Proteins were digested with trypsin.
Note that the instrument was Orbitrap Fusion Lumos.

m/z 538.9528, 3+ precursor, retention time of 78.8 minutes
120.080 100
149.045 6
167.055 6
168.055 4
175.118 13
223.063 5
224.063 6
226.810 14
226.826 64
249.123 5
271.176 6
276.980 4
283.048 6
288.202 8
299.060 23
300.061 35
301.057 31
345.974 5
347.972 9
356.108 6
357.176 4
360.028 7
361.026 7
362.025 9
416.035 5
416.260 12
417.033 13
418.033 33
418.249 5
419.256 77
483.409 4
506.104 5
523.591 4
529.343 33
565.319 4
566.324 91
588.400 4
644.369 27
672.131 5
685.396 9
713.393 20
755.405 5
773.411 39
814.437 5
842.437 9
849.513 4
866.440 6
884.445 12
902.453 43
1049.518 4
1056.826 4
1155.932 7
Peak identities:
175.118: y1
288.202: y2
416.260: y3
529.343: y4
644.369: y5
773.411: y6
902.453: y7
1049.518: y8
419.256: b1
566.324: b2
713.393: b3
842.437: b4
271.176: y2-NH3
755.405: y6-H2O
884.445: y7-H2O
685.396: a3
814.437: a4
357.176: DLQ internal
120.080: immonium F
Top candidate: (+304.21)-NFFEEDLQIR
Match probability: 99%
Also possible: n/a
Elemental formula: C67[13C]7H112N16[15N]2O22
Error: -0.5 ppm
Share of listed intensity explained: 59%
Order not fixed by the main ion series: none